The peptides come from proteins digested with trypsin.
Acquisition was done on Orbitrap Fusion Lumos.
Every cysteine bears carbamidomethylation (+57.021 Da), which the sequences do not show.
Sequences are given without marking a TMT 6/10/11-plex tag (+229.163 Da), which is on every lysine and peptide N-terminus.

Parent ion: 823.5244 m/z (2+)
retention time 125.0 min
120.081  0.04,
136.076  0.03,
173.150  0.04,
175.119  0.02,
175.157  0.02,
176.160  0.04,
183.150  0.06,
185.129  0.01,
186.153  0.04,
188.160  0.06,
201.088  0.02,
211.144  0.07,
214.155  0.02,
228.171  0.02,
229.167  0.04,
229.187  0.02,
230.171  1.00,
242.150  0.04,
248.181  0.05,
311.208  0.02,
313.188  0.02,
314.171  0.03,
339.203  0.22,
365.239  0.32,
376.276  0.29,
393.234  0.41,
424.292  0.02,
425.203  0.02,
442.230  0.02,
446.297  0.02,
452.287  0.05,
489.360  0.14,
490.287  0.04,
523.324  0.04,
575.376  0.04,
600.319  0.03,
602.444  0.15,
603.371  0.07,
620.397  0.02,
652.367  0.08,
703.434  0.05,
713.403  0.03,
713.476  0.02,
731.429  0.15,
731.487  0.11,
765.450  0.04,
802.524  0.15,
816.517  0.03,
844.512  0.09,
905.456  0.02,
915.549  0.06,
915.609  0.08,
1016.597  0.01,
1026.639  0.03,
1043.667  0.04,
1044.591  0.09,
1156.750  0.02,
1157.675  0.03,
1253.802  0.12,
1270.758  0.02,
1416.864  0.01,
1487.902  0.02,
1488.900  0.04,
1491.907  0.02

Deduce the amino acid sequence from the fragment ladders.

The neutral mass is 1645.034 Da for the 2+ precursor at m/z 823.5244.

The y-ion series, read from the C-terminus, with a start of 19.018 (water plus a proton):
y1 376.276: +357.258 = K(+229.16)
y2 489.360: +113.084 = L/I
y3 602.444: +113.084 = L/I
y4 731.487: +129.043 = E
y5 802.524: +71.037 = A
y6 915.609: +113.085 = L/I
y7 1043.667: +128.058 = Q
y8 1156.750: +113.083 = L/I
y9 1253.802: +97.052 = P
Between the last y ion and the whole peptide (MH+): 392.24 = Y with the terminal +229.16

The b series is read from the N-terminus and starts from a proton (1.007):
b1 393.234: +392.227 = Y with the terminal +229.16
b2 490.287: +97.053 = P
b3 603.371: +113.084 = L/I
b4 731.429: +128.058 = Q
b5 844.512: +113.083 = L/I
b6 915.549: +71.037 = A
b7 1044.591: +129.042 = E
b8 1157.675: +113.084 = L/I
b9 1270.758: +113.083 = L/I
Last b ion to MH+ minus water: 357.27 = K(+229.16)

The peptide in the match is YPLQLAELLK, at 1645.022 Da by calculation. The steps do not tell L from I, so the letters chosen there are not shown by the ladders.

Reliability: confident
Matched peaks: 376.276 [y1] | 489.360 [y2] | 602.444 [y3] | 731.487 [y4] | 802.524 [y5] | 915.609 [y6] | 1043.667 [y7] | 1156.750 [y8] | 1253.802 [y9] | 393.234 [b1] | 490.287 [b2] | 603.371 [b3] | 731.429 [b4] | 844.512 [b5] | 915.549 [b6] | 1044.591 [b7] | 1157.675 [b8] | 1270.758 [b9] | 713.476 [y4-H2O] | 1026.639 [y7-NH3] | 365.239 [a1] | 575.376 [a3] | 703.434 [a4] | 816.517 [a5] | 1016.597 [a7] | 183.150 [int. PL-CO] | 185.129 [int. LA] | 201.088 [int. AE] | 211.144 [int. PL] | 214.155 [int. LQ-CO] | 242.150 [int. LQ] | 313.188 [int. QLA] | 314.171 [int. LAE] | 339.203 [int. PLQ] | 442.230 [int. QLAE] | 452.287 [int. PLQL] | 523.324 [int. PLQLA] | 652.367 [int. PLQLAE] | 136.076 [immonium Y] | 230.171 [tag ion]